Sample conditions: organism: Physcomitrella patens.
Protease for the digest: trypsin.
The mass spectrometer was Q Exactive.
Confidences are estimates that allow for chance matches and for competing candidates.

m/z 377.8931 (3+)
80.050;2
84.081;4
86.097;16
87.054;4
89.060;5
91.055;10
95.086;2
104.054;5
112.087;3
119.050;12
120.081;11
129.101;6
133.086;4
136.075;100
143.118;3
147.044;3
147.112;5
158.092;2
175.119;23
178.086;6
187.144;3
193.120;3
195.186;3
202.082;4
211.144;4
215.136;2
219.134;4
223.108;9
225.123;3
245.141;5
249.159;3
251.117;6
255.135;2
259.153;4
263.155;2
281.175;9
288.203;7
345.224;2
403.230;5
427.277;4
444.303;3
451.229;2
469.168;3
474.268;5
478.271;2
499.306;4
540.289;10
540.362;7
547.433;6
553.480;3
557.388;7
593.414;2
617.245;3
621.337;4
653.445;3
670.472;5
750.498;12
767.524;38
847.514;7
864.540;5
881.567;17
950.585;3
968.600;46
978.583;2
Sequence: YSNPLILRR
Confidence: 99%
Other possibilities: none
Modifications: none
Elemental formula: C51H86N16O13
Precursor error: +1.3 ppm
Intensity explained: 62%
Cleavages seen: 7 of 8
Precursor neutral mass: 1130.657 Da
Residues whose order the peaks leave open: L7-R8
Peak labels:
L/I immonium	86.097
N immonium	87.054
R-17 immonium	112.087
Y immonium	136.075
y1-17	158.092
y1	175.119
int. SN	202.082
int. PL	211.144
a2	223.108
y3-17	427.277
y3	444.303
y4-17	540.362
y4	557.388
int. PLILR	593.414
y5-17	653.445
y5	670.472
y6-17	750.498
y6	767.524
y7-17	864.540
y7	881.567
y8-18	950.585
y8	968.600